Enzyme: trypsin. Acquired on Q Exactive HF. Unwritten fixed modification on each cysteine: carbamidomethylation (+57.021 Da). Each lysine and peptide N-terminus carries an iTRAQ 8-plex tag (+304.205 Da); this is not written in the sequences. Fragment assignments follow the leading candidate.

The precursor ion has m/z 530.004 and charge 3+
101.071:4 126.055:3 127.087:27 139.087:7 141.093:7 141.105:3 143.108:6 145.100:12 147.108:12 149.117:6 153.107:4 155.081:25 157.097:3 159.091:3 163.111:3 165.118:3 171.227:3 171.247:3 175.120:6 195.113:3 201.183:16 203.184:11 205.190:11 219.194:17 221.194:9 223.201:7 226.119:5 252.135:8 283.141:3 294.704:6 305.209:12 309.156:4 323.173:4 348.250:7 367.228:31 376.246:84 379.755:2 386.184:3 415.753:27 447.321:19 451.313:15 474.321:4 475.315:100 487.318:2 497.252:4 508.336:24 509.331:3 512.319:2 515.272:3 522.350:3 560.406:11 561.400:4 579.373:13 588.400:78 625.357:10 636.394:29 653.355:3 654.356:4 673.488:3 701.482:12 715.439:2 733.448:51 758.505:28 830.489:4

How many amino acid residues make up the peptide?
It has 11 residues.

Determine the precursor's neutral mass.
Mass (neutral) 1586.990 Da, computed as (m/z − 1.00728) × 3.

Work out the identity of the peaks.
451.313 -> y1, 508.336 -> y2, 579.373 -> y3, 636.394 -> y4, 733.448 -> y5, 367.228 -> y5 2+, 830.489 -> y6, 415.753 -> y6 2+, 376.246 -> b1, 475.315 -> b2, 588.400 -> b3, 701.482 -> b4, 758.505 -> b5, 348.250 -> a1, 447.321 -> a2, 560.406 -> a3, 673.488 -> a4, 127.087 -> int GP-CO, 155.081 -> int GP, 195.113 -> int PP, 226.119 -> int PGA, 309.156 -> int GPPG, 305.209 -> tag ion

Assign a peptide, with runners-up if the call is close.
{"AVLLGPPGAGK": 0.99}

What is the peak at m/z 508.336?
m/z 508.336, ion y2, the last 2 residues (GK), charge 1+.